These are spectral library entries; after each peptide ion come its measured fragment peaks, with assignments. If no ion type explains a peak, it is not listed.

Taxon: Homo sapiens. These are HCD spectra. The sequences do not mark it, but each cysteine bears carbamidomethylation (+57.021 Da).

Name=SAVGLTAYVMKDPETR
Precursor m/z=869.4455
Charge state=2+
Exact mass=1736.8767
# mz	rel. int.	Ion
131.081	2	a2+
136.076	2	Imm-Y
159.076	3	b2+
171.112	2	int(AV)
258.145	3	b3+
276.166	23	y2+
297.156	3	b4-H2O+
315.167	9	b4+
400.253	4	a5+
428.251	4	b5+
502.261	100	y4+
529.306	3	b6+
582.326	5	b7-H2O+
617.290	13	y5+
655.826	4	y11++
712.357	3	y12++
740.865	7	y13++
745.398	10	y6+
790.407	3	y14++
860.949	3	precursor-NH3++
876.422	22	y7+
975.497	22	y8+
1138.556	27	y9+
1209.602	15	y10+
1236.621	27	b12+
1310.641	25	y11+
1480.739	5	y13+
$$$$
Est. probability: 99%

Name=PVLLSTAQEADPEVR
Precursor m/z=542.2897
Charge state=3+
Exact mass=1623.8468
# mz	rel. int.	Ion
169.133	6	a2+
173.092	1	int(TA)
175.119	8	y1+
187.071	2	int(AD)
197.128	9	b2+
200.103	4	int(AQ)
227.103	3	int(PE)
240.099	2	int(QE-H2O)
250.645	14	y4++
258.108	4	int(QE)
274.187	23	y2+
308.160	1	y5++
310.212	17	b3+
329.145	1	int(AQE)
395.302	4	a4+
403.230	3	y3+
423.296	12	b4+
463.220	7	y8-H2O++
483.258	3	y4-NH3+
500.283	100	y4+
510.329	3	b5+
593.366	11	b6-H2O+
611.377	4	b6+
615.310	14	y5+
664.404	5	b7-H2O+
682.416	3	b7+
686.346	18	y6+
764.400	3	y14++
797.374	3	y7-H2O+
810.468	4	b8+
815.387	19	y7+
926.420	5	y8-NH3+
939.516	1	b9+
943.451	4	y8+
$$$$
Est. probability: 99%

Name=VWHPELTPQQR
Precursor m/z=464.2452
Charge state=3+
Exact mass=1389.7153
# mz	rel. int.	Ion
110.072	26	Imm-H
158.093	5	y1-NH3+
159.092	5	Imm-W
175.119	17	y1+
199.108	4	int(TP)
226.119	6	int(PQ)
227.103	8	int(PE)
235.119	7	int(HP)
256.135	5	y4-NH3++
258.161	4	a2+
264.649	31	y4++
286.153	5	b2+
303.178	10	y2+
324.146	19	int(WH)
325.158	7	b5++
340.187	6	int(PEL)
346.152	4	int(HPE-H2O)
364.163	3	int(HPE)
414.210	5	y3-NH3+
423.215	35	b3+
431.237	20	y3+
477.246	3	int(HPEL)
511.263	8	y4-NH3+
528.290	100	y4+
629.335	4	y5+
649.309	17	b5+
734.399	6	a6+
742.424	5	y6+
762.395	16	b6+
968.518	16	y8+
$$$$
Est. probability: 99%

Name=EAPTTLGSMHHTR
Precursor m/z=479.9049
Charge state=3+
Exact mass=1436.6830
# mz	rel. int.	Ion
110.074	26	Imm-H
171.115	61	int(LG)
173.094	71	a2+
175.122	30	y1+
183.079	24	b2-H2O+
199.110	30	int(PT)
201.090	17	b2+
276.171	23	y2+
413.231	74	y3+
520.266	25	y9++
550.292	68	y4+
570.782	44	y10++
681.344	16	y5+
768.365	28	y6+
825.390	100	y7+
938.470	21	y8+
1039.514	23	y9+
$$$$
Est. probability: 99%

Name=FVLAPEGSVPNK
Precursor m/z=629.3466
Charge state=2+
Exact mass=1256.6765
# mz	rel. int.	Ion
102.055	12	Imm-E
120.081	91	Imm-F
129.102	74	y1-H2O+
130.087	13	y1-NH3+
141.102	9	int(AP-CO)
147.113	20	y1+
169.097	10	int(AP)
185.165	5	int(VL-CO)
197.129	7	int(VP)
199.108	7	int(PE-CO)
212.103	16	int(PN)
213.160	7	int(VL)
219.150	100	a2+
227.103	15	int(PE)
244.130	6	y2-NH3+
247.145	82	b2+
261.156	11	y2+
284.125	21	int(PEG)
340.199	7	y3-H2O+
341.183	10	y3-NH3+
358.209	78	y3+
360.229	19	b3+
371.157	10	int(PEGS)
457.279	6	y4+
470.224	8	int(PEGSV)
601.331	13	y6+
730.376	6	y7+
827.428	29	y8+
898.467	9	y9+
1011.556	5	y10+
$$$$
Est. probability: 99%